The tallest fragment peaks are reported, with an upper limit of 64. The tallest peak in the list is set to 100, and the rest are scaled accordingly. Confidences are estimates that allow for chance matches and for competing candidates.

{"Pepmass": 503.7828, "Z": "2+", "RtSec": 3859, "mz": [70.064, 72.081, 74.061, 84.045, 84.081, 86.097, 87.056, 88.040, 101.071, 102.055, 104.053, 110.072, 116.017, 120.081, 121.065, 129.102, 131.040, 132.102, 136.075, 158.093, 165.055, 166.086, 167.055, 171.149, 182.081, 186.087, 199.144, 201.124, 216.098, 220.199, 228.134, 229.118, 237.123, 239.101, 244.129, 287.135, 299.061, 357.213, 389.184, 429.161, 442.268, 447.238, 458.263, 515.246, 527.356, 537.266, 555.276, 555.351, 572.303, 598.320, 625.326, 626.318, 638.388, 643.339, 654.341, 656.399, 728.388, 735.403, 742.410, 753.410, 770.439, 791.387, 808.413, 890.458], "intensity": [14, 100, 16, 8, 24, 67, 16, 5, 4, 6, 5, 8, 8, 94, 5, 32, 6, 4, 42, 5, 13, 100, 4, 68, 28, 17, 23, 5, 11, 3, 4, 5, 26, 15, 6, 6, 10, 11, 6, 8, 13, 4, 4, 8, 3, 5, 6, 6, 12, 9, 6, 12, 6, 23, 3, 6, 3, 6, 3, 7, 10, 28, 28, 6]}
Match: VVKDITNAF
P(correct): 99%
Formula: C46H75N11O14; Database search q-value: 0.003; Observed mass: 1005.551 Da
Ion assignments: 166.086 is y1 | 237.123 is y2 | 808.413 is y7 | 199.144 is b2 | 442.268 is b4 | 555.351 is b5 | 656.399 is b6 | 770.439 is b7 | 791.387 is y7-17 | 890.458 is y8-17 | 638.388 is b6-18 | 753.410 is b7-17 | 171.149 is a2 | 527.356 is a5 | 158.093 is int NA-28 | 186.087 is int NA | 201.124 is int DI-28 | 216.098 is int TN | 229.118 is int DI | 244.129 is int KD | 287.135 is int TNA | 357.213 is int KDI | 458.263 is int KDIT | 72.081 is immonium V | 74.061 is immonium T | 84.081 is immonium K-17 | 86.097 is immonium L/I | 87.056 is immonium N | 88.040 is immonium D | 120.081 is immonium F

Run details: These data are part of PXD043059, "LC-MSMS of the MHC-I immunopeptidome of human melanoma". Derived from Homo sapiens. Conditions of this sample: extract: MHC class I immunoprecipitated peptides. The samples were not digested with a protease. Tandem mass spectra were obtained on orbitrap.